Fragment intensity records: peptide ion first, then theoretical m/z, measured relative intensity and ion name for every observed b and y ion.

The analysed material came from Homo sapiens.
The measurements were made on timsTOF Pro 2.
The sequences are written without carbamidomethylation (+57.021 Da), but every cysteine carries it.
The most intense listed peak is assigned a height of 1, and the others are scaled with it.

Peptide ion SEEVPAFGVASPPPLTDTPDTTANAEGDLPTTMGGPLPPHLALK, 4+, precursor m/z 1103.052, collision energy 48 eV
147.113; 0.48 [y(1)]
217.082; 0.37 [b(2)]
346.124; 0.53 [b(3)]
444.318; 0.31 [y(4)]
445.193; 0.27 [b(4)]
550.335; 0.27 [y(11)²⁺]
581.377; 0.12 [y(5)]
613.283; 0.12 [b(6)]
666.379; 0.33 [y(13)²⁺]
678.430; 0.25 [y(6)]
760.351; 0.21 [b(7)]
765.429; 0.25 [y(15)²⁺]
775.482; 1.00 [y(7)]
817.373; 0.31 [b(8)]
888.567; 0.26 [y(8)]
916.441; 0.22 [b(9)]
972.517; 0.11 [y(19)²⁺]
985.619; 0.15 [y(9)]
987.478; 0.29 [b(10)]
1042.641; 0.20 [y(10)]
1074.510; 0.40 [b(11)]
1099.662; 0.08 [y(11)]
1201.623; 0.23 [y(24)²⁺]
1230.703; 0.05 [y(12)]
1268.616; 0.15 [b(13)]
1307.663; 0.31 [y(26)²⁺]
1331.750; 0.27 [y(13)]
1432.798; 0.16 [y(14)]
1529.851; 0.19 [y(15)]
1619.819; 0.21 [y(32)²⁺]
1642.935; 0.22 [y(16)]
1757.962; 0.12 [y(17)]
1795.875; 0.05 [b(18)]
1814.983; 0.21 [y(18)]
1944.026; 0.09 [y(19)]

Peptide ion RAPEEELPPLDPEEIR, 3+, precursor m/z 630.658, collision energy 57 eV
228.146; 0.36 [b(2)]
417.246; 0.28 [y(3)]
454.241; 0.34 [b(4)]
484.756; 0.63 [y(8)²⁺]
533.282; 0.56 [y(9)²⁺]
583.283; 0.21 [b(5)]
643.341; 1.00 [y(5)]
712.326; 0.70 [b(6)]
758.368; 0.23 [y(6)]
825.410; 0.14 [b(7)]
871.452; 0.16 [y(7)]
968.505; 0.21 [y(8)]
1065.557; 0.07 [y(9)]
1247.627; 0.19 [b(11)]

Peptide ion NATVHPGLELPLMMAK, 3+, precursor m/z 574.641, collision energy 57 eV
186.087; 0.50 [b(2)]
218.150; 0.86 [y(2)]
287.135; 0.50 [b(3)]
297.161; 0.52 [y(5)²⁺]
345.688; 0.29 [y(6)²⁺]
349.190; 0.74 [y(3)]
460.235; 0.29 [b(9)²⁺]
480.231; 0.54 [y(4)]
523.262; 0.16 [b(5)]
593.315; 0.33 [y(5)]
600.330; 0.47 [y(11)²⁺]
677.337; 0.33 [b(7)]
690.368; 1.00 [y(6)]
790.421; 0.29 [b(8)]
803.452; 0.30 [y(7)]
804.436; 0.29 [y(15)²⁺]
919.463; 0.17 [b(9)]
932.494; 0.18 [y(8)]
1032.547; 0.30 [b(10)]
1102.600; 0.22 [y(10)]
1199.653; 0.07 [y(11)]

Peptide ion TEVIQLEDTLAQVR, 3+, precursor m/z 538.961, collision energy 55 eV
175.119; 0.10 [y(1)]
231.098; 0.73 [b(2)]
237.145; 0.16 [y(4)²⁺]
274.187; 0.39 [y(2)]
330.166; 0.50 [b(3)]
402.246; 0.30 [y(3)]
443.250; 0.40 [b(4)]
473.283; 1.00 [y(4)]
571.309; 0.17 [b(5)]
586.367; 0.81 [y(5)]
643.359; 0.13 [y(11)²⁺]
684.393; 0.08 [b(6)]
687.415; 0.46 [y(6)]
802.442; 0.20 [y(7)]
931.484; 0.16 [y(8)]
1044.568; 0.18 [y(9)]
1172.627; 0.07 [y(10)]

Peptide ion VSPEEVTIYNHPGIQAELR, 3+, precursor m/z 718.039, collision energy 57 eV
187.108; 0.05 [b(2)]
284.160; 0.05 [b(3)]
288.203; 0.24 [y(2)]
413.203; 0.02 [b(4)]
417.246; 0.02 [y(3)]
442.253; 0.21 [y(8)²⁺]
488.283; 0.13 [y(4)]
510.783; 0.03 [y(9)²⁺]
542.246; 0.05 [b(5)]
567.804; 0.05 [y(10)²⁺]
616.341; 0.13 [y(5)]
641.314; 0.03 [b(6)]
649.336; 0.12 [y(11)²⁺]
705.878; 0.07 [y(12)²⁺]
712.346; 0.01 [b(13)²⁺]
729.425; 0.03 [y(6)]
742.362; 0.01 [b(7)]
756.402; 0.26 [y(13)²⁺]
786.447; 0.26 [y(7)]
805.936; 0.17 [y(14)²⁺]
855.446; 0.01 [b(8)]
868.436; 0.02 [b(16)²⁺]
870.457; 0.19 [y(15)²⁺]
883.500; 1.00 [y(8)]
932.957; 0.01 [b(17)²⁺]
934.979; 0.14 [y(16)²⁺]
983.505; 0.14 [y(17)²⁺]
1018.509; 0.03 [b(9)]
1020.559; 0.16 [y(9)]
1027.021; 0.03 [y(18)²⁺]
1132.552; 0.04 [b(10)]
1134.601; 0.08 [y(10)]
1297.665; 0.07 [y(11)]
1410.749; 0.01 [y(12)]
1511.797; 0.02 [y(13)]
1610.865; 0.02 [y(14)]
1868.950; 0.02 [y(16)]

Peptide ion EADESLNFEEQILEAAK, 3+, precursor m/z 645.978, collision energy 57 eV
289.187; 0.61 [y(3)]
418.230; 0.97 [y(4)]
531.314; 1.00 [y(5)]
532.189; 0.32 [b(5)]
644.398; 0.40 [y(6)]
645.273; 0.66 [b(6)]
759.316; 0.57 [b(7)]
901.499; 0.39 [y(8)]
906.384; 0.64 [b(8)]
1035.427; 0.56 [b(9)]

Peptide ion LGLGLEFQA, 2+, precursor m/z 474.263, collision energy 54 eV
171.113; 0.60 [b(2)]
218.114; 0.84 [y(2)]
284.197; 0.41 [b(3)]
341.218; 1.00 [b(4)]
365.182; 0.59 [y(3)]
454.302; 0.42 [b(5)]
583.345; 0.33 [b(6)]

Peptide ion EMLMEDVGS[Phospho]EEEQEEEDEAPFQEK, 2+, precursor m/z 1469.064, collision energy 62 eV
147.113; 0.72 [y(1)]
261.090; 0.44 [b(2)]
374.174; 0.70 [b(3)]
404.214; 0.55 [y(3)]
505.215; 0.36 [b(4)]
551.282; 0.39 [y(4)]
634.258; 0.67 [b(5)]
648.335; 0.97 [y(5)]
719.372; 1.00 [y(6)]
749.284; 0.28 [b(6)]
848.353; 0.14 [b(7)]
848.415; 0.32 [y(7)]
963.442; 0.43 [y(8)]
1072.373; 0.17 [b(9)]
1092.484; 0.24 [y(9)]
1221.527; 0.19 [y(10)]
1350.570; 0.23 [y(11)]
1478.628; 0.28 [y(12)]
1607.671; 0.18 [y(13)]
1736.713; 0.06 [y(14)]
1865.756; 0.13 [y(15)]

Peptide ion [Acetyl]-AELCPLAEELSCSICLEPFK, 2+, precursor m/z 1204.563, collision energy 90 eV
243.098; 0.57 [b(2)]
294.181; 0.68 [y(2)]
356.182; 0.75 [b(3)]
391.234; 0.74 [y(3)]
516.212; 1.00 [b(4)]
520.277; 0.34 [y(4)]
613.265; 0.43 [b(5)]
726.349; 0.43 [b(6)]
793.391; 0.33 [y(6)]
797.386; 0.32 [b(7)]
906.475; 0.35 [y(7)]
926.429; 0.31 [b(8)]
993.507; 0.38 [y(8)]
1055.471; 0.36 [b(9)]
1153.538; 0.46 [y(9)]
1168.555; 0.34 [b(10)]
1240.570; 0.46 [y(10)]
1353.654; 0.23 [y(11)]
1482.697; 0.68 [y(12)]
1611.739; 0.18 [y(13)]
1682.776; 0.09 [y(14)]
1892.913; 0.39 [y(16)]